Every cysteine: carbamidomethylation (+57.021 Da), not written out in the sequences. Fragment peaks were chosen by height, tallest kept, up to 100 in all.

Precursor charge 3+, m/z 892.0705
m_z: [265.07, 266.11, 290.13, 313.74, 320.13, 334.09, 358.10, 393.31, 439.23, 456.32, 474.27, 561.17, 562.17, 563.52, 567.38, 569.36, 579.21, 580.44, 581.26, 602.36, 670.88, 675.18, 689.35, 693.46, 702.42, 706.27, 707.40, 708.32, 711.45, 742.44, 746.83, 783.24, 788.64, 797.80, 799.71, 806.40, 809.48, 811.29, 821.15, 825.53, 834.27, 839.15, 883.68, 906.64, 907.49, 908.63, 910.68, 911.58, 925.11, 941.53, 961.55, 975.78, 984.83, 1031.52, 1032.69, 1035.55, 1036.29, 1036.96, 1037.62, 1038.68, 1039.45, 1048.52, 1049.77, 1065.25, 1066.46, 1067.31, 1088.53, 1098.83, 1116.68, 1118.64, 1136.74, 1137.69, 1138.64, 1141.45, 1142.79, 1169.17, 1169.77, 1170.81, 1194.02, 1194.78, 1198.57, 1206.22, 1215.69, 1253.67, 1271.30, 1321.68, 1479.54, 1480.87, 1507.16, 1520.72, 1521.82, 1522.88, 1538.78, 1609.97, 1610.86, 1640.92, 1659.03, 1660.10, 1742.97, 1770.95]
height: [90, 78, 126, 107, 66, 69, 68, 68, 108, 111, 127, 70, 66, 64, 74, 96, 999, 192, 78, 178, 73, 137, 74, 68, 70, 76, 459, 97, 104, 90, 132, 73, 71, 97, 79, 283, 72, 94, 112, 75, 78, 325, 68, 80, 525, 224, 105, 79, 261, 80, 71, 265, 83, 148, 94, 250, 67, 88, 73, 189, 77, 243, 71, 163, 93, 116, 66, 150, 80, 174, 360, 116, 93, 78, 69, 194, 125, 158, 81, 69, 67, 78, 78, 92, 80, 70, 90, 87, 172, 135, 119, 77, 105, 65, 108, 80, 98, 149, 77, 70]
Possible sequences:
1) SSYTCEVTHEGSTVTKTVKPSECS [99%]
Elemental formula: C109H176N30O44S2 | Calculated monoisotopic mass: 2673.1898 Da | Mass error: -0.1 ppm | Bond coverage: 10 of 23 | Observed mass: 2673.190 Da | Residues the ladder does not order: S1-Y3, E6-E10, G11-V14, P20-S24
Peak assignments: [(320.13, "b3-H2O"), (439.23, "b4"), (561.17, "y5-H2O"), (579.21, "y5"), (689.35, "y6-H2O"), (707.40, "y6"), (708.32, "y6+i"), (711.45, "b13-H2O^2"), (806.40, "y7"), (907.49, "y8"), (908.63, "y8+i"), (984.83, "b18^2"), (1035.55, "y9"), (1038.68, "y19^2"), (1048.52, "b19^2"), (1118.64, "y20^2 or y10-H2O"), (1136.74, "y10"), (1137.69, "y10+i"), (1169.17, "y21^2"), (1480.87, "y14"), (1538.78, "b14")]

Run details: Species sampled: Ovis aries. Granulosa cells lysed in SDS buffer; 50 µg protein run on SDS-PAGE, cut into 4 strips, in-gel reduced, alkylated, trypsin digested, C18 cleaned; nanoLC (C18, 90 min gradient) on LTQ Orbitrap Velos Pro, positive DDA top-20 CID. The protein sample was treated with trypsin for digestion. These spectra were measured on LTQ Orbitrap Velos. Fragment tolerance: 0.5 m/z.